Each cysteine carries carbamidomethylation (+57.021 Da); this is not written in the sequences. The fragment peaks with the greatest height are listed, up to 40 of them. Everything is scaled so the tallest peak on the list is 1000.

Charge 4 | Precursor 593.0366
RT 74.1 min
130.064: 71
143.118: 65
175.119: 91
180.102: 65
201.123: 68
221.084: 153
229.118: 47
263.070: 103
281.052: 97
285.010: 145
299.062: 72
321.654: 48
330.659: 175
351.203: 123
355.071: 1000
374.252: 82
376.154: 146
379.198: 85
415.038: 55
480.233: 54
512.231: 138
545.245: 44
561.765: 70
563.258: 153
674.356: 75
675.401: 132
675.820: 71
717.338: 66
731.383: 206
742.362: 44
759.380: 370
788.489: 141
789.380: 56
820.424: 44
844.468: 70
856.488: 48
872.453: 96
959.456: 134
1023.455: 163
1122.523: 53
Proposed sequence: FRDGSPVIM(ox)DLVSM(ox)DNADAKR, 99%
Molecular formula: C98H161N29O35S2
Theoretical neutral mass: 2368.1151 Da
Share of listed intensity explained: 43%
Bond coverage: 10 of 20
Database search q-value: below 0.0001
Residues the ladder does not order: F1-S5, I8-M9, D10-L11, S13-M14, N16-D18, A19-K20
Identified fragments:
759.38,b7
731.38,a7
330.66,b6++
1023.46,y9
563.26,b5
376.15,internal IM(ox)D
512.23,y9++
959.46,y9-CH4SO
175.12,y1
374.25,y3
674.36,y6
675.82,y12++
561.77,y10++
789.38,y7
480.23,y9-CH4SO++
1122.52,y10
321.65,b6-H2O++
545.25,b5-H2O

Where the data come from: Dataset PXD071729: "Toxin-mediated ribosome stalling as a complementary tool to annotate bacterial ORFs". The specimen is from Mycobacterium tuberculosis H37Rv. Protein cleavage by trypsin. Tandem mass spectra were obtained on Orbitrap Eclipse.